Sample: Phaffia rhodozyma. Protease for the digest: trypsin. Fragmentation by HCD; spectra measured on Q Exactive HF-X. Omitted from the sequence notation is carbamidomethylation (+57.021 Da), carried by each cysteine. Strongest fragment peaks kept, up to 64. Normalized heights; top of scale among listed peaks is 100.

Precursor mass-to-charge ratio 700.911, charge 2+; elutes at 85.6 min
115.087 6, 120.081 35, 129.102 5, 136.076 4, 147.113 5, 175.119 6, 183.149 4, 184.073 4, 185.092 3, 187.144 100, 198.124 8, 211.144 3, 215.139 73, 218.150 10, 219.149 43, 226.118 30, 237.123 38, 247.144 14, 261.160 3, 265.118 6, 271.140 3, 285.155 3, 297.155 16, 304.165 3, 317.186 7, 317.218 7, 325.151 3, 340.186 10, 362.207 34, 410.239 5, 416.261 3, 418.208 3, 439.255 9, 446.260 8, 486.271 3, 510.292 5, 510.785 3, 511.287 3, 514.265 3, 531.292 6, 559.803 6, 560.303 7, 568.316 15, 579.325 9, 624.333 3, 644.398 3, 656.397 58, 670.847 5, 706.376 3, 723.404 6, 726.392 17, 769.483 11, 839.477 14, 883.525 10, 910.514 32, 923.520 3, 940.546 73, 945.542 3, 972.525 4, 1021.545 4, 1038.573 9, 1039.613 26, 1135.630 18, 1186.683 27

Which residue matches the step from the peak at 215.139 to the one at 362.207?
The difference is 147.068, which corresponds to phenylalanine (F), residue mass 147.068.

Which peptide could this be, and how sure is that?
1. TIFVGNLPIEVAK	secure

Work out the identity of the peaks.
120.081 imm(F)
129.102 y1-H2O+
147.113 y1+
183.149 int LP-CO
187.144 a2+
211.144 int LP
215.139 b2+
218.150 y2+
219.149 int FV-CO
247.144 int FV
261.160 int IF
271.140 int VGN
285.155 int GNL
304.165 int FVG
317.218 y3+
340.186 int PIE
362.207 b3+
418.208 int FVGN
439.255 int PIEV
446.260 y4+
510.292 int PIEVA
656.397 y6+
769.483 y7+
883.525 y8+
923.520 y9-NH3+
940.546 y9+
1039.613 y10+
1186.683 y11+
Further peaks fit a co-eluting peptide: TYPQALFYQLR (2+), giving y1+ 175.119, b2+ 265.118, y3+ 416.261, y4+ 579.325, y5+ 726.392, y6+ 839.477, y7+ 910.514, y8+ 1038.573, y9+ 1135.630